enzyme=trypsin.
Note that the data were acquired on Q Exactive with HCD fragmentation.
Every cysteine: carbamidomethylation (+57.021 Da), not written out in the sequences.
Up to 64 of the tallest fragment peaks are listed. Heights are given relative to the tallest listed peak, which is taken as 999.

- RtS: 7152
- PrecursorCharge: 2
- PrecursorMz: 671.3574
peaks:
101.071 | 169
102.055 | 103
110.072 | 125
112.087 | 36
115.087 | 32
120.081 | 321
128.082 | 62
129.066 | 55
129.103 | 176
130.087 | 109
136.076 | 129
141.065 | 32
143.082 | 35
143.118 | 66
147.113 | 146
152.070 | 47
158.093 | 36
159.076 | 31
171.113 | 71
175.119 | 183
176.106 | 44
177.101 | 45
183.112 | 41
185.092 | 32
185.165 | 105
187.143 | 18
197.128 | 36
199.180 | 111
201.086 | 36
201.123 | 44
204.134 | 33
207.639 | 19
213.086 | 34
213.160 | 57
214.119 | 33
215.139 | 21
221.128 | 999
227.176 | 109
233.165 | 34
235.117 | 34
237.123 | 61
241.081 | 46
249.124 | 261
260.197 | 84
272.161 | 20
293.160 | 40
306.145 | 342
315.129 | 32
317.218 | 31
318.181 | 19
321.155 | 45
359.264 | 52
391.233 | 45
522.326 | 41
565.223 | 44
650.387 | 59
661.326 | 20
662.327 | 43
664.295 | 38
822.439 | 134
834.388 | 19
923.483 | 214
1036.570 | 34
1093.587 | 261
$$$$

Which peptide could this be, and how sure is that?
TFGLTGDQYVLK [confident, 99%]

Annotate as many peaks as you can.
* 101.07 = immonium Q
* 120.08 = immonium F
* 129.10 = y1-H2O
* 130.09 = y1-NH3
* 136.08 = immonium Y
* 141.07 = internal TG-H2O
* 143.12 = internal GL-CO
* 147.11 = y1
* 159.08 = internal TG
* 171.11 = internal GL
* 185.17 = internal VL-CO
* 187.14 = internal LT-CO
* 197.13 = internal LT-H2O
* 213.16 = internal VL
* 215.14 = internal LT
* 221.13 = a2
* 249.12 = b2
* 260.20 = y2
* 272.16 = internal GLT
* 306.15 = b3
* 318.18 = internal FGL
* 359.26 = y3
* 522.33 = y4
* 650.39 = y5
* 822.44 = y7
* 923.48 = y8
* 1036.57 = y9
* 1093.59 = y10